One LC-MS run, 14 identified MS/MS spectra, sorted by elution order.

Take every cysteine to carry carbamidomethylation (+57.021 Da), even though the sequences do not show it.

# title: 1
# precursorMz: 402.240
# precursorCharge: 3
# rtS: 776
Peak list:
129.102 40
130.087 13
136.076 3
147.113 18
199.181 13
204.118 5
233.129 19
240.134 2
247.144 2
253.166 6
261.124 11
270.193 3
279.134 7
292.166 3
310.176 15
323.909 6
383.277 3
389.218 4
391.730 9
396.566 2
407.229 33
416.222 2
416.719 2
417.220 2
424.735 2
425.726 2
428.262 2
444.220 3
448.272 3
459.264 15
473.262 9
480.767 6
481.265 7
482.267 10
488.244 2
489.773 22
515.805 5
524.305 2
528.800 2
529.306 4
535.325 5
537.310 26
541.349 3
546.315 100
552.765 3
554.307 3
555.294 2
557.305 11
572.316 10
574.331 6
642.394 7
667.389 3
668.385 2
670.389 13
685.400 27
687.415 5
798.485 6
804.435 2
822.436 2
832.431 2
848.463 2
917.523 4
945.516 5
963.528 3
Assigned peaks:
147.113 → y(1)+
310.176 → y(2)+
407.229 → y(3)+
204.118 → y(3)++
535.325 → y(4)+
822.436 → y(7)+
489.773 → y(8)++
546.315 → y(9)++
383.277 → b(3)+
541.349 → b(5)+
670.389 → b(6)+
798.485 → b(7)+
448.272 → b(8)++
129.102 → y(1)-H2O+
130.087 → y(1)-NH3+
292.166 → y(2)-H2O+
389.218 → y(3)-H2O+
480.767 → y(8)-H2O++
481.265 → y(8)-NH3++
537.310 → y(9)-H2O++
199.181 → a(2)+
642.394 → a(6)+
396.566 → prec-NH3+++
233.129 → int PY-CO
261.124 → int PY
270.193 → int IR
428.262 → int IRTG
444.220 → int RTGE
136.076 → immonium Y
Assignment: IIRTGEKPYK
Chance of being right: 99%
Chemical formula: C55H93N15O15 | Theoretical neutral mass: 1203.6976 Da | Bonds covered: 8 of 9 | Measured neutral mass: 1203.698 Da | Residues the ladder does not order: T4-G5

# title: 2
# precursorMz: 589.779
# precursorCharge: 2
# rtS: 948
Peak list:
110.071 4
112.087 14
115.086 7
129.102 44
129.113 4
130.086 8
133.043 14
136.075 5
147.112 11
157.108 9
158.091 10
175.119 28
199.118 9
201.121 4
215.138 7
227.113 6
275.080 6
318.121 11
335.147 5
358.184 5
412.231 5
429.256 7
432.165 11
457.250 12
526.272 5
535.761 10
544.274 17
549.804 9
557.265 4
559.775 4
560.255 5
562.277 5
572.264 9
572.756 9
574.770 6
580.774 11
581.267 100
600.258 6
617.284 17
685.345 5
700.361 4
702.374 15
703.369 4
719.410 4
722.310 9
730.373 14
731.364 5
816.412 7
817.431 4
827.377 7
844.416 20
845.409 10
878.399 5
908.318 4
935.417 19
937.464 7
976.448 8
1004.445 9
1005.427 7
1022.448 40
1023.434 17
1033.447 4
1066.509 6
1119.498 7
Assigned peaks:
175.119 → y(1)+
335.147 → y(2)+
562.277 → y(4)+
722.310 → y(5)+
878.399 → y(7)+
935.417 → y(8)+
1022.448 → y(9)+
358.184 → b(4)+
457.250 → b(5)+
617.284 → b(6)+
730.373 → b(7)+
844.416 → b(8)+
1004.445 → b(9)+
157.108 → y(1)-H2O+
158.091 → y(1)-NH3+
318.121 → y(2)-NH3+
432.165 → y(3)-NH3+
1005.427 → y(9)-NH3+
227.113 → b(2)-NH3+
600.258 → b(6)-NH3+
827.377 → b(8)-NH3+
129.113 → a(1)+
429.256 → a(5)+
702.374 → a(7)+
816.412 → a(8)+
976.448 → a(9)+
580.774 → prec-H2O++
581.267 → prec-NH3++
275.080 → int NC
112.087 → immonium R-NH3
133.043 → immonium C(cam)
Assignment: RSGGVCLNCR
Chance of being right: 99%
Chemical formula: C44H79N19O15S2 | Theoretical neutral mass: 1177.5444 Da | Bonds covered: 9 of 9 | Measured neutral mass: 1177.543 Da | Residues the ladder does not order: none

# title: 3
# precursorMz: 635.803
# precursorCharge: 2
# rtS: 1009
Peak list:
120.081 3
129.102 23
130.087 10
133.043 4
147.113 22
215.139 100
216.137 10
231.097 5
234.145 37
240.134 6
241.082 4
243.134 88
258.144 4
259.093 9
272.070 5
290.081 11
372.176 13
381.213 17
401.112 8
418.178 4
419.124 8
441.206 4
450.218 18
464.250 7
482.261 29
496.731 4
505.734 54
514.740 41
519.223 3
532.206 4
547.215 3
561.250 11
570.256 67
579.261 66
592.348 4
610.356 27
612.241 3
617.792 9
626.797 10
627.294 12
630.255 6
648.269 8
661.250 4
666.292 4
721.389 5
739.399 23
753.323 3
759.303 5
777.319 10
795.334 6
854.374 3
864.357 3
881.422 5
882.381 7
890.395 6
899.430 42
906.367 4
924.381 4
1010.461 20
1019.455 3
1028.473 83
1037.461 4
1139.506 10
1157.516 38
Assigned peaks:
147.113 → y(1)+
234.145 → y(2)+
381.213 → y(3)+
482.261 → y(4)+
610.356 → y(5)+
739.399 → y(6)+
899.430 → y(7)+
450.218 → y(7)++
1028.473 → y(8)+
514.740 → y(8)++
1157.516 → y(9)+
579.261 → y(9)++
243.134 → b(2)+
372.176 → b(3)+
532.206 → b(4)+
661.250 → b(5)+
890.395 → b(7)+
1037.461 → b(8)+
129.102 → y(1)-H2O+
130.087 → y(1)-NH3+
216.137 → y(2)-H2O+
464.250 → y(4)-H2O+
592.348 → y(5)-H2O+
721.389 → y(6)-H2O+
881.422 → y(7)-H2O+
1010.461 → y(8)-H2O+
505.734 → y(8)-H2O++
1139.506 → y(9)-H2O+
570.256 → y(9)-H2O++
1019.455 → b(8)-H2O+
215.139 → a(2)+
626.797 → prec-H2O++
627.294 → prec-NH3++
231.097 → int EE-CO
240.134 → int EK-H2O
241.082 → int EE-H2O
258.144 → int EK
259.093 → int EE
272.070 → int EC-H2O
290.081 → int EC
401.112 → int EEC-H2O
418.178 → int CEK
419.124 → int EEC
519.223 → int CEKT
547.215 → int ECEK
120.081 → immonium F
133.043 → immonium C(cam)
Assignment: IEECEKTFSK
Chance of being right: 99%
Chemical formula: C54H87N13O20S | Theoretical neutral mass: 1269.5911 Da | Bonds covered: 9 of 9 | Measured neutral mass: 1269.591 Da | Residues the ladder does not order: none

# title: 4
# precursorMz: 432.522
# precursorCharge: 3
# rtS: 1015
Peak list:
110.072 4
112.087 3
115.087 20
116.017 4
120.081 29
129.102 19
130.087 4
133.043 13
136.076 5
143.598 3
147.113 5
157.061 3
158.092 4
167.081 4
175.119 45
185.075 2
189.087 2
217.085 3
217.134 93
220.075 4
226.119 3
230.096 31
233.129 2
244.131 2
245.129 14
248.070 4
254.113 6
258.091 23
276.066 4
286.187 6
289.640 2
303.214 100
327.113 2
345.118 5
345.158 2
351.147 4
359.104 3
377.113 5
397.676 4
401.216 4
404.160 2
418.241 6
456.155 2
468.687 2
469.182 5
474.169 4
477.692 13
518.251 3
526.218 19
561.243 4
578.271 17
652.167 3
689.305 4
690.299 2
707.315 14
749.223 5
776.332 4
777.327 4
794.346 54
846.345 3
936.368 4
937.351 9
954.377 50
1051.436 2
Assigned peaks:
175.119 → y(1)+
303.214 → y(2)+
418.241 → y(3)+
578.271 → y(4)+
289.640 → y(4)++
707.315 → y(5)+
794.346 → y(6)+
397.676 → y(6)++
954.377 → y(7)+
477.692 → y(7)++
1051.436 → y(8)+
526.218 → y(8)++
351.147 → y(8)+++
245.129 → b(2)+
158.092 → y(1)-NH3+
286.187 → y(2)-NH3+
143.598 → y(2)-NH3++
401.216 → y(3)-NH3+
561.243 → y(4)-NH3+
689.305 → y(5)-H2O+
345.158 → y(5)-H2O++
776.332 → y(6)-H2O+
777.327 → y(6)-NH3+
936.368 → y(7)-H2O+
937.351 → y(7)-NH3+
468.687 → y(7)-H2O++
469.182 → y(7)-NH3++
217.134 → a(2)+
220.075 → int CS-CO
230.096 → int PC-CO
244.131 → int DK
248.070 → int CS
258.091 → int PC
276.066 → int CD
359.104 → int CSE-H2O
377.113 → int CSE
404.160 → int CDK
474.169 → int PCSE
749.223 → int PCSECD
112.087 → immonium R-NH3
120.081 → immonium F
133.043 → immonium C(cam)
Assignment: PFPCSECDKR
Chance of being right: 99%
Chemical formula: C53H82N16O18S2 | Theoretical neutral mass: 1294.5434 Da | Bonds covered: 8 of 9 | Measured neutral mass: 1294.544 Da | Residues the ladder does not order: P1-F2

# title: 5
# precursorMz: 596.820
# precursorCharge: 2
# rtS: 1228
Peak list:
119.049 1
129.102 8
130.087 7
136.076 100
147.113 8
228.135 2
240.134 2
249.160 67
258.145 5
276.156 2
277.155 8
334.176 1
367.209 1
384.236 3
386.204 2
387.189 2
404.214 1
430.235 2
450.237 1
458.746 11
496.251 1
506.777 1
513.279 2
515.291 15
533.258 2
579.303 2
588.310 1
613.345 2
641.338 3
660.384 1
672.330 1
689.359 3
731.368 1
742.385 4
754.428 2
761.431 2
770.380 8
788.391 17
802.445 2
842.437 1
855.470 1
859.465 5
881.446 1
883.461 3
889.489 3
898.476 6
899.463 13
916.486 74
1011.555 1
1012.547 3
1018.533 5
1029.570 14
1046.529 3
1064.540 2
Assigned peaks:
147.113 → y(1)+
276.156 → y(2)+
404.214 → y(3)+
533.258 → y(4)+
689.359 → y(5)+
802.445 → y(6)+
859.465 → y(7)+
430.235 → y(7)++
916.486 → y(8)+
458.746 → y(8)++
1029.570 → y(9)+
515.291 → y(9)++
277.155 → b(2)+
334.176 → b(3)+
660.384 → b(6)+
1046.529 → b(9)+
129.102 → y(1)-H2O+
130.087 → y(1)-NH3+
258.145 → y(2)-H2O+
386.204 → y(3)-H2O+
387.189 → y(3)-NH3+
672.330 → y(5)-NH3+
842.437 → y(7)-NH3+
898.476 → y(8)-H2O+
1011.555 → y(9)-H2O+
1012.547 → y(9)-NH3+
506.777 → y(9)-NH3++
450.237 → b(8)-H2O++
249.160 → a(2)+
1018.533 → a(9)+
588.310 → prec-NH3++
228.135 → int LGG
384.236 → int GGLR
136.076 → immonium Y
Assignment: YLGGLREQEK
Chance of being right: 99%
Chemical formula: C52H85N15O17 | Theoretical neutral mass: 1191.6248 Da | Bonds covered: 9 of 9 | Measured neutral mass: 1191.625 Da | Residues the ladder does not order: none

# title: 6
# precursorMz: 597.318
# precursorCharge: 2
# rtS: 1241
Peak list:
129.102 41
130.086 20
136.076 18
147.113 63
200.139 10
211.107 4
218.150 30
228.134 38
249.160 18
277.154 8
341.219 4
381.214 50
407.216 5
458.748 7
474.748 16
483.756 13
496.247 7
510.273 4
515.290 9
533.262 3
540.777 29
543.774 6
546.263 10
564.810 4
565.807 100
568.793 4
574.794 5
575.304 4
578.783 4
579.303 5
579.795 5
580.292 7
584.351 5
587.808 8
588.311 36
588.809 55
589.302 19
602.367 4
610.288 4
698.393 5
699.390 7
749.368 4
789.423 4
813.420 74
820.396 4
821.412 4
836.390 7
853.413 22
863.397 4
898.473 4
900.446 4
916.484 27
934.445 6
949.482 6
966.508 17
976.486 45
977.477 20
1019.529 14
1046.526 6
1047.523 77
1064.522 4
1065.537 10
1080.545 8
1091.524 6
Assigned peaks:
147.113 → y(1)+
218.150 → y(2)+
381.214 → y(3)+
496.247 → y(4)+
610.288 → y(5)+
853.413 → y(7)+
966.508 → y(8)+
483.756 → y(8)++
1080.545 → y(9)+
540.777 → y(9)++
228.134 → b(2)+
341.219 → b(3)+
584.351 → b(5)+
698.393 → b(6)+
813.420 → b(7)+
407.216 → b(7)++
976.486 → b(8)+
1047.523 → b(9)+
129.102 → y(1)-H2O+
130.086 → y(1)-NH3+
749.368 → y(6)-NH3+
836.390 → y(7)-NH3+
949.482 → y(8)-NH3+
474.748 → y(8)-H2O++
211.107 → b(2)-NH3+
200.139 → a(2)+
1019.529 → a(9)+
588.311 → prec-H2O++
588.809 → prec-NH3++
136.076 → immonium Y
Assignment: LNISRNDYAK
Chance of being right: 99%
Chemical formula: C51H84N16O17 | Theoretical neutral mass: 1192.6200 Da | Bonds covered: 8 of 9 | Measured neutral mass: 1192.621 Da | Residues the ladder does not order: S4-R5
Probably mixed in: YLGGLREQEK, 2+, precursor 596.82. Ions: b(2)+ 277.154, y(4)+ 533.262, b(7)+ 789.423, y(8)+ 916.484, b(9)+ 1046.526

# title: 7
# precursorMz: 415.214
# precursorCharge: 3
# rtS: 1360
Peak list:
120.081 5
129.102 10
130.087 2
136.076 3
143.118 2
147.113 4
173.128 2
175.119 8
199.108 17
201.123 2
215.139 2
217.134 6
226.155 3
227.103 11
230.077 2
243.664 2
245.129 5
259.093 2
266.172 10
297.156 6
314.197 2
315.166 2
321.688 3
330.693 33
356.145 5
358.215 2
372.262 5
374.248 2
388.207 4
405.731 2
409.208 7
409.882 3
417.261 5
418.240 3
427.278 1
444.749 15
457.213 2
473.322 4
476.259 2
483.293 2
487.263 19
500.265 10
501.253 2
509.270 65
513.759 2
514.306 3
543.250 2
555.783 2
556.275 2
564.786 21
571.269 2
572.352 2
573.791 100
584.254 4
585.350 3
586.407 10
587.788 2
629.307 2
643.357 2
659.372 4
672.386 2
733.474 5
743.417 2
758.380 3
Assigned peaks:
175.119 → y(1)+
266.172 → y(4)++
330.693 → y(5)++
388.207 → y(6)++
444.749 → y(7)++
509.270 → y(8)++
573.791 → y(9)++
227.103 → b(2)+
356.145 → b(3)+
584.254 → b(5)+
314.197 → y(2)-NH3+
427.278 → y(3)-NH3+
514.306 → y(4)-NH3+
643.357 → y(5)-NH3+
321.688 → y(5)-H2O++
758.380 → y(6)-NH3+
500.265 → y(8)-H2O++
564.786 → y(9)-H2O++
199.108 → a(2)+
409.208 → prec-H2O+++
173.128 → int SL-CO
201.123 → int SL
259.093 → int EE
Assignment: PEEIDESLRR
Chance of being right: 99%
Chemical formula: C51H86N16O20 | Theoretical neutral mass: 1242.6204 Da | Bonds covered: 7 of 9 | Measured neutral mass: 1242.620 Da | Residues the ladder does not order: S7-R9

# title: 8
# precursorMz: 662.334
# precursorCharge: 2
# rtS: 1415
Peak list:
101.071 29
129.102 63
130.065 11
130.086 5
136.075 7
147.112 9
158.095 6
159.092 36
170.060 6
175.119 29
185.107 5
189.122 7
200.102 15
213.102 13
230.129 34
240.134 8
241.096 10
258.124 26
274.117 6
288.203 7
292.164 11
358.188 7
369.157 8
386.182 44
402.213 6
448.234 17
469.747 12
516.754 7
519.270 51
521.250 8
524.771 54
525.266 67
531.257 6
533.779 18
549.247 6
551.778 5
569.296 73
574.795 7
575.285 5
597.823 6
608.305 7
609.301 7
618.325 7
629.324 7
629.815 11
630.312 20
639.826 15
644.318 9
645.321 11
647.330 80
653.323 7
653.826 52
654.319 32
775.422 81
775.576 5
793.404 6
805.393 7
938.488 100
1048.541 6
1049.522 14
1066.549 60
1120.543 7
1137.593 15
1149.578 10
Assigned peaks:
175.119 → y(1)+
288.203 → y(2)+
448.234 → y(3)+
519.270 → y(4)+
647.330 → y(5)+
775.422 → y(6)+
938.488 → y(7)+
469.747 → y(7)++
1066.549 → y(8)+
533.779 → y(8)++
1137.593 → y(9)+
569.296 → y(9)++
258.124 → b(2)+
386.182 → b(3)+
549.247 → b(4)+
805.393 → b(6)+
575.285 → b(9)++
158.095 → y(1)-NH3+
1049.522 → y(8)-NH3+
525.266 → y(8)-NH3++
369.157 → b(3)-NH3+
230.129 → a(2)+
358.188 → a(3)+
521.250 → a(4)+
653.826 → prec-NH3++
200.102 → int AQ
292.164 → int YK
101.071 → immonium Q
136.075 → immonium Y
159.092 → immonium W
Assignment: WAQYKQACLR
Chance of being right: 99%
Chemical formula: C59H90N18O15S | Theoretical neutral mass: 1322.6554 Da | Bonds covered: 9 of 9 | Measured neutral mass: 1322.653 Da | Residues the ladder does not order: none

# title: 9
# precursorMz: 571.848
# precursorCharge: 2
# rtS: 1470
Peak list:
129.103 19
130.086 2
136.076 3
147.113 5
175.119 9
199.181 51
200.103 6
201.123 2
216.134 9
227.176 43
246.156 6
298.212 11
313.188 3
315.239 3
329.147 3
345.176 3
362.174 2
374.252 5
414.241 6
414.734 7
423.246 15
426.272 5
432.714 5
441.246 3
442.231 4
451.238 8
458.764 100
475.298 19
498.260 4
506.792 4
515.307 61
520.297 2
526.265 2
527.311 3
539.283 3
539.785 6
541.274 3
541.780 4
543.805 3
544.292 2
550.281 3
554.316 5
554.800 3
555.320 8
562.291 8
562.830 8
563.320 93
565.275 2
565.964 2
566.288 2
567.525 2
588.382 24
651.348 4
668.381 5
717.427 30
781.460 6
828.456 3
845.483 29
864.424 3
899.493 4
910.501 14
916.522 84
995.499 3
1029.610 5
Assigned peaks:
175.119 → y(1)+
246.156 → y(2)+
374.252 → y(3)+
475.298 → y(4)+
588.382 → y(5)+
717.427 → y(6)+
845.483 → y(7)+
423.246 → y(7)++
916.522 → y(8)+
458.764 → y(8)++
1029.610 → y(9)+
515.307 → y(9)++
227.176 → b(2)+
298.212 → b(3)+
426.272 → b(4)+
555.320 → b(5)+
828.456 → y(7)-NH3+
414.241 → y(7)-H2O++
414.734 → y(7)-NH3++
899.493 → y(8)-NH3+
506.792 → y(9)-NH3++
199.181 → a(2)+
200.103 → int AQ
313.188 → int LAQ
329.147 → int AQE
442.231 → int LAQE
Assignment: ILAQEITKAR
Chance of being right: 99%
Chemical formula: C50H91N15O15 | Theoretical neutral mass: 1141.6819 Da | Bonds covered: 9 of 9 | Measured neutral mass: 1141.681 Da | Residues the ladder does not order: none

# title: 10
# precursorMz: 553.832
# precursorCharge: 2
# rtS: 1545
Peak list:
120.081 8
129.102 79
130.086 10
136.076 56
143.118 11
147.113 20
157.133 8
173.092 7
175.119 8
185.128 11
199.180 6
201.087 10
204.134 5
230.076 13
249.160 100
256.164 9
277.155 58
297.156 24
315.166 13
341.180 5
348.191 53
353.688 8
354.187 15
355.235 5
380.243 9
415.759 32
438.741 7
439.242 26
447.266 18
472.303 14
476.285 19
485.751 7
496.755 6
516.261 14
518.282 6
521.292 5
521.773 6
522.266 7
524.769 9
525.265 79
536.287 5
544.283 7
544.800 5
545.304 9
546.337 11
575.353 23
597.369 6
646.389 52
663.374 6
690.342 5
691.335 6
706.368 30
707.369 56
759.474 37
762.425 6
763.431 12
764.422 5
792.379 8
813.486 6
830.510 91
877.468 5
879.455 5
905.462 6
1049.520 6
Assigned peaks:
147.113 → y(1)+
476.285 → y(4)+
575.353 → y(5)+
646.389 → y(6)+
830.510 → y(8)+
415.759 → y(8)++
472.303 → y(9)++
277.155 → b(2)+
348.191 → b(3)+
759.474 → b(7)+
380.243 → b(7)++
129.102 → y(1)-H2O+
130.086 → y(1)-NH3+
813.486 → y(8)-NH3+
249.160 → a(2)+
157.133 → int LA-CO
185.128 → int LA
256.164 → int ALA
355.235 → int ALAV
136.076 → immonium Y
Assignment: YLALAVKNSK
Chance of being right: 99%
Chemical formula: C51H87N13O14 | Theoretical neutral mass: 1105.6495 Da | Bonds covered: 8 of 9 | Measured neutral mass: 1105.649 Da | Residues the ladder does not order: N8-S9

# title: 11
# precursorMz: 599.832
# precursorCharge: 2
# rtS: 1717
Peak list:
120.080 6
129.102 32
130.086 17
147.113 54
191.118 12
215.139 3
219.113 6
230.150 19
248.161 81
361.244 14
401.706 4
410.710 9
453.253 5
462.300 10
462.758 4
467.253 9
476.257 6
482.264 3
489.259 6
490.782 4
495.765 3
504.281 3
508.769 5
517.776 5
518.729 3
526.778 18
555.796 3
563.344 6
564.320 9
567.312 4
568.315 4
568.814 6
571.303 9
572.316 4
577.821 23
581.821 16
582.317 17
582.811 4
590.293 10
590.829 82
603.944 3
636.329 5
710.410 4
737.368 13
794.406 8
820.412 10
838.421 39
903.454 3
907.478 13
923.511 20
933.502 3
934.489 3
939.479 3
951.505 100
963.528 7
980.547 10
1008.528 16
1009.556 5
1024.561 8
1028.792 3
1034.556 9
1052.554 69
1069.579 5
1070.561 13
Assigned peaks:
147.113 → y(1)+
248.161 → y(2)+
361.244 → y(3)+
462.300 → y(4)+
563.344 → y(5)+
710.410 → y(6)+
980.547 → y(8)+
490.782 → y(8)++
564.320 → y(9)++
219.113 → b(2)+
489.259 → b(4)+
636.329 → b(5)+
737.368 → b(6)+
838.421 → b(7)+
951.505 → b(8)+
476.257 → b(8)++
1052.554 → b(9)+
526.778 → b(9)++
129.102 → y(1)-H2O+
130.086 → y(1)-NH3+
230.150 → y(2)-H2O+
963.528 → y(8)-NH3+
482.264 → y(8)-NH3++
555.796 → y(9)-NH3++
820.412 → b(7)-H2O+
410.710 → b(7)-H2O++
933.502 → b(8)-H2O+
934.489 → b(8)-NH3+
467.253 → b(8)-H2O++
1034.556 → b(9)-H2O+
517.776 → b(9)-H2O++
191.118 → a(2)+
923.511 → a(8)+
1024.561 → a(9)+
590.829 → prec-H2O++
215.139 → int TL
120.080 → immonium F
Assignment: AFNRFTTLTK
Chance of being right: 99%
Chemical formula: C55H87N15O15 | Theoretical neutral mass: 1197.6506 Da | Bonds covered: 8 of 9 | Measured neutral mass: 1197.649 Da | Residues the ladder does not order: N3-R4

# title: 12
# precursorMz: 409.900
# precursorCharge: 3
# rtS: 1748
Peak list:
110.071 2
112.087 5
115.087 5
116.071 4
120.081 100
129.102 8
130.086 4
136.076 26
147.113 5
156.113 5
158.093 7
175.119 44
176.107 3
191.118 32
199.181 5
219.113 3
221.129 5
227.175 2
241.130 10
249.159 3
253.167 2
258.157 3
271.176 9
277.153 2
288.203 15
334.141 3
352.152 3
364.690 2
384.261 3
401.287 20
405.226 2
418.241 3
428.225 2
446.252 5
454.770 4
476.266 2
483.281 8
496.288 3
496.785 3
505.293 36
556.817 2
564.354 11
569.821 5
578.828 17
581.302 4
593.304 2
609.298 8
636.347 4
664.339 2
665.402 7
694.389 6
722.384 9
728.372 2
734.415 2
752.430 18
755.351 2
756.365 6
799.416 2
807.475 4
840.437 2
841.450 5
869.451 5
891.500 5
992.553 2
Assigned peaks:
175.119 → y(1)+
288.203 → y(2)+
401.287 → y(3)+
564.354 → y(4)+
665.402 → y(5)+
752.430 → y(6)+
454.770 → y(7)++
505.293 → y(8)++
578.828 → y(9)++
219.113 → b(2)+
476.266 → b(4)+
664.339 → b(6)+
158.093 → y(1)-NH3+
271.176 → y(2)-NH3+
384.261 → y(3)-NH3+
734.415 → y(6)-H2O+
891.500 → y(7)-NH3+
446.252 → y(7)-NH3++
992.553 → y(8)-NH3+
496.288 → y(8)-H2O++
496.785 → y(8)-NH3++
569.821 → y(9)-H2O++
191.118 → a(2)+
636.347 → a(6)+
199.181 → int LI-CO
227.175 → int LI
249.159 → int YL-CO
258.157 → int TR
277.153 → int YL
334.141 → int STY-H2O
352.152 → int STY
405.226 → int FTR
112.087 → immonium R-NH3
120.081 → immonium F
136.076 → immonium Y
Assignment: AFTRSTYLIR
Chance of being right: 99%
Chemical formula: C56H90N16O15 | Theoretical neutral mass: 1226.6772 Da | Bonds covered: 9 of 9 | Measured neutral mass: 1226.678 Da | Residues the ladder does not order: none

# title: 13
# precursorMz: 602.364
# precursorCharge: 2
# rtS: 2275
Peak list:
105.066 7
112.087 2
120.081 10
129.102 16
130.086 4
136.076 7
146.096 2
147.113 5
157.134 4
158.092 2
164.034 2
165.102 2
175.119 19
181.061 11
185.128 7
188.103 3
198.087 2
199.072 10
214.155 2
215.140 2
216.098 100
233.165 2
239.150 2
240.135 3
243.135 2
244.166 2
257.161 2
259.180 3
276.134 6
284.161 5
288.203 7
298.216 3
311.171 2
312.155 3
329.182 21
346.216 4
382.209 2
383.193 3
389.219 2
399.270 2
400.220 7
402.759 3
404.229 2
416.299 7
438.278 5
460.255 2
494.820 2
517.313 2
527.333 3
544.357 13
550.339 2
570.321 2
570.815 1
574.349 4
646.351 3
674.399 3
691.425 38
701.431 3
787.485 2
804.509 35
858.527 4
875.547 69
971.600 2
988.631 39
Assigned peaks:
175.119 → y(1)+
288.203 → y(2)+
416.299 → y(3)+
544.357 → y(4)+
691.425 → y(5)+
346.216 → y(5)++
804.509 → y(6)+
402.759 → y(6)++
875.547 → y(7)+
438.278 → y(7)++
988.631 → y(8)+
494.820 → y(8)++
216.098 → b(2)+
329.182 → b(3)+
400.220 → b(4)+
158.092 → y(1)-NH3+
399.270 → y(3)-NH3+
527.333 → y(4)-NH3+
674.399 → y(5)-NH3+
787.485 → y(6)-NH3+
858.527 → y(7)-NH3+
971.600 → y(8)-NH3+
550.339 → y(9)-NH3++
198.087 → b(2)-H2O+
199.072 → b(2)-NH3+
311.171 → b(3)-H2O+
312.155 → b(3)-NH3+
382.209 → b(4)-H2O+
383.193 → b(4)-NH3+
188.103 → a(2)+
157.134 → int IA-CO
185.128 → int IA
257.161 → int QK
276.134 → int FQ
389.219 → int LFQ
404.229 → int FQK
460.255 → int ALFQ
517.313 → int LFQK
112.087 → immonium R-NH3
120.081 → immonium F
Assignment: SQIALFQKLR
Chance of being right: 99%
Chemical formula: C55H94N16O14 | Theoretical neutral mass: 1202.7135 Da | Bonds covered: 8 of 9 | Measured neutral mass: 1202.713 Da | Residues the ladder does not order: S1-Q2

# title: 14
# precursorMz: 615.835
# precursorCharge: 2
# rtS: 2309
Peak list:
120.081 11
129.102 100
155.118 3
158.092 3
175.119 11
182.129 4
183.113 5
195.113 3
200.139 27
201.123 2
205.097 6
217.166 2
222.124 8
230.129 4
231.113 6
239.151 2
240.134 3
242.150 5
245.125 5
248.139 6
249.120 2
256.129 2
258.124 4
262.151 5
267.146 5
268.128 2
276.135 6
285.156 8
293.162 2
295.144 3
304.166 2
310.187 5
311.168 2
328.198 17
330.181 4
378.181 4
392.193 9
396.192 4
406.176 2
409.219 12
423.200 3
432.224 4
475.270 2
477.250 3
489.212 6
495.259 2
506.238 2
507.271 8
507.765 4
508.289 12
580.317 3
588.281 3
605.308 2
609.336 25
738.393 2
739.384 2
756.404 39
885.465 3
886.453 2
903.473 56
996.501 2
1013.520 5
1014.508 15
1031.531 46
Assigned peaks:
175.119 → y(1)+
262.151 → y(2)+
409.219 → y(3)+
508.289 → y(4)+
609.336 → y(5)+
756.404 → y(6)+
903.473 → y(7)+
1031.531 → y(8)+
580.317 → y(9)++
200.139 → b(2)+
328.198 → b(3)+
475.270 → b(4)+
158.092 → y(1)-NH3+
245.125 → y(2)-NH3+
392.193 → y(3)-NH3+
738.393 → y(6)-H2O+
739.384 → y(6)-NH3+
885.465 → y(7)-H2O+
886.453 → y(7)-NH3+
1013.520 → y(8)-H2O+
1014.508 → y(8)-NH3+
182.129 → b(2)-H2O+
183.113 → b(2)-NH3+
310.187 → b(3)-H2O+
311.168 → b(3)-NH3+
605.308 → b(5)-NH3+
201.123 → int TV
248.139 → int QF-CO
276.135 → int QF
295.144 → int FF
378.181 → int FFT-H2O
396.192 → int FFT
423.200 → int QFF
495.259 → int FFTV
120.081 → immonium F
Assignment: AKQFFTVFSR
Chance of being right: 99%
Chemical formula: C59H87N15O14 | Theoretical neutral mass: 1229.6557 Da | Bonds covered: 9 of 9 | Measured neutral mass: 1229.655 Da | Residues the ladder does not order: none

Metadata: Frag. method: HCD. Origin: chemical peptide synthesis.